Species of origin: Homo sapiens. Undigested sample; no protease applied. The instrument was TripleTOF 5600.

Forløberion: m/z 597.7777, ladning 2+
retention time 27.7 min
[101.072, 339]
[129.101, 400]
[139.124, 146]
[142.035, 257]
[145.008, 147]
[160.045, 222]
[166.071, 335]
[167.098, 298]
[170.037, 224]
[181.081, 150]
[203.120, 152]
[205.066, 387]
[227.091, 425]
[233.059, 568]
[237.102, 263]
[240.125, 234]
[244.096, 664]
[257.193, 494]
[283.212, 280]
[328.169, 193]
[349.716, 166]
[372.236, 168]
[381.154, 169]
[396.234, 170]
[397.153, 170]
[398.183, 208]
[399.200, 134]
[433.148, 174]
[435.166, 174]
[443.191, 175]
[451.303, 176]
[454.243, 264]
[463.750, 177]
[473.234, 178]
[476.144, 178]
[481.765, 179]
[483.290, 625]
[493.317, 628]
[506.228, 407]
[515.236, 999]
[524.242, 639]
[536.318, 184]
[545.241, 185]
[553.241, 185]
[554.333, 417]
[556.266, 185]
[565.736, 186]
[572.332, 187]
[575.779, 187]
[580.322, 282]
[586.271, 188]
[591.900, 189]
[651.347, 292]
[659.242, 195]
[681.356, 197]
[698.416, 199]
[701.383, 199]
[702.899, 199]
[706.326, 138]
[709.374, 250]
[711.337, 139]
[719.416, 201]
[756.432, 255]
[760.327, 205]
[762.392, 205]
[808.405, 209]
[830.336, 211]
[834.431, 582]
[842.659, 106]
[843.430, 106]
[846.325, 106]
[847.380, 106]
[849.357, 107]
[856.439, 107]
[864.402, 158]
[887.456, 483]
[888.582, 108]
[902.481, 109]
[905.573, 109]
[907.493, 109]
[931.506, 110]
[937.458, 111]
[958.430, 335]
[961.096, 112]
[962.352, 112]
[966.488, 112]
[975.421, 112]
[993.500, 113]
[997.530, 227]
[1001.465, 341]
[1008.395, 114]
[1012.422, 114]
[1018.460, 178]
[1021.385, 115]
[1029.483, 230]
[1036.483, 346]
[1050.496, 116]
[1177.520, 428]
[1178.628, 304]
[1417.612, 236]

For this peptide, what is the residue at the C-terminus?
Phenylalanine (F)

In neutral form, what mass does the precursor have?
The value is 1193.541 Da, the product of (m/z − 1.00728) and 2.

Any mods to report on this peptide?
No reportable modification.

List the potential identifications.
CEQDPEKKAF
Match confidence: high

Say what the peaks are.
493.317 -> y4, 719.416 -> y6, 834.431 -> y7, 233.059 -> b2, 476.144 -> b4, 830.336 -> b7, 958.430 -> b8, 515.236 -> b9^2, 473.234 -> y8-NH3^2, 506.228 -> b9-H2O^2, 205.066 -> a2, 483.290 -> int. PEKK, 554.333 -> int. PEKKA, 101.072 -> imm Q